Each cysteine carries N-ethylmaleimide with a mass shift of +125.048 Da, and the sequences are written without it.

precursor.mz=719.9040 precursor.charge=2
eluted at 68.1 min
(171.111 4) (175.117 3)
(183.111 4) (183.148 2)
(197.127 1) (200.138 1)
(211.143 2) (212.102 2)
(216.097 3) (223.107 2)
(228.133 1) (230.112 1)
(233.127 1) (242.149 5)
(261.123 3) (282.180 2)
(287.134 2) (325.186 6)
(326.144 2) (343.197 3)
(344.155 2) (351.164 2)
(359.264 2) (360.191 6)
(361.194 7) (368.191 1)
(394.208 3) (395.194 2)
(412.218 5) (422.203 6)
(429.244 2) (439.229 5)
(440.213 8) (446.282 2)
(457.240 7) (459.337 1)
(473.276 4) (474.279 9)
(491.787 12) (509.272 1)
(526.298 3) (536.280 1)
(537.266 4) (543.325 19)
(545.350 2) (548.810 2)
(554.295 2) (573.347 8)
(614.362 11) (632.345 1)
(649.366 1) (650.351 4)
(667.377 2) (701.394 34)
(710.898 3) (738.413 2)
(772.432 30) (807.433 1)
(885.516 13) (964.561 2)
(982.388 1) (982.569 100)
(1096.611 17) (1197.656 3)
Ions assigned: 175.117 (y1+ +R) | 543.325 (y5+) | 614.362 (y6+ +A) | 701.394 (y7+ +S) | 772.432 (y8+ +A) | 885.516 (y9+ +L) | 982.569 (y10+ +P) | 491.787 (y10++) | 1096.611 (y11+ +N) | 548.810 (y11++) | 1197.656 (y12+ +T) | 171.111 (b2+ +LG) | 242.149 (b3+ +A) | 343.197 (b4+ +T) | 457.240 (b5+ +N) | 554.295 (b6+ +P) | 667.377 (b7+ +L) | 738.413 (b8+ +A) | 429.244 (y4-NH3+) | 526.298 (y5-NH3+) | 964.561 (y10-H2O+) | 325.186 (b4-H2O+) | 439.229 (b5-H2O+) | 440.213 (b5-NH3+) | 536.280 (b6-H2O+) | 537.266 (b6-NH3+) | 649.366 (b7-H2O+) | 650.351 (b7-NH3+) | 807.433 (b9-H2O+) | 710.898 (precursor-H2O++) | 183.148 (internal-PL-CO) | 211.143 (internal-PL) | 212.102 (internal-NP) | 216.097 (internal-TN) | 230.112 (internal-GAT) | 282.180 (internal-PLA) | 287.134 (internal-ATN) | 344.155 (internal-GATN)
Suggested sequence: LGATNPLASAPGTIR, firm, 99%
PTMs: none | Molecular formula: C62H107N19O20 | Calculated monoisotopic mass: 1437.7940 Da | Bond coverage: 10 of 14 | Precursor neutral mass: 1437.793 Da | Termini: one end was not made by the enzyme | Order taken from the database: L1-G2, P11-I14

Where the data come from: Species in the dataset: Yarrowia lipolytica and Rhodotorula toruloides. Recorded for this sample: strain: IFO0880; material: cells; method: label-free data-dependent acquisition, Orbitrap Fusion Lumos. The sample was digested using trypsin. Precursor fragmentation: HCD.